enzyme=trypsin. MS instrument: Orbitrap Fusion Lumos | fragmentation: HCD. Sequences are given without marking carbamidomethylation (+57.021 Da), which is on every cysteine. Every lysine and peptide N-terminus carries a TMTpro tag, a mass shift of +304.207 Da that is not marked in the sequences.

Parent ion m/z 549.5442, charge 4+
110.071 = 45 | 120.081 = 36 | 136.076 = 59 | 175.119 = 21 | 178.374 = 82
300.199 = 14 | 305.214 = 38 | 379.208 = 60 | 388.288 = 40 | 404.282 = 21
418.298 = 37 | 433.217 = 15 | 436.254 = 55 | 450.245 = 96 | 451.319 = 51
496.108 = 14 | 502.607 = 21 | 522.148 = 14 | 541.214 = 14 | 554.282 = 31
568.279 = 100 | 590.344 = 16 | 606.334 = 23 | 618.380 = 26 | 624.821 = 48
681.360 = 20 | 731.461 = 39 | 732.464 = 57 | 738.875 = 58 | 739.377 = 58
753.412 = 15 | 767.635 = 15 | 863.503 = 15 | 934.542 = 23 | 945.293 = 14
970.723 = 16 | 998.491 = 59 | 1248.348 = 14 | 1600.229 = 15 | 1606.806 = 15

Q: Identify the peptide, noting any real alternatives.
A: VADYMNHLIDIGVAGFR (0.99)

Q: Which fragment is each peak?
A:
- imm H, 110.071
- imm F, 120.081
- imm Y, 136.076
- y1, 175.119
- whole tag, 305.214
- y3, 379.208
- b1, 404.282
- y4-17, 433.217
- y4, 450.245
- b7^2, 568.279
- b3, 590.344
- y6, 606.334
- b8^2, 624.821
- b9^2, 681.360
- b10^2, 738.875
- b10^2 isotope, 739.377
- b4, 753.412
- b6, 998.491

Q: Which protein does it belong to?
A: Alpha-amylase 1 (Amy1, P00687), residues 194 to 210; number of other genes with the same peptide: 4.

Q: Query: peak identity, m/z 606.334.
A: Ion y6 is the peak at m/z 606.334: the last 6 residues (GVAGFR), charge 1+.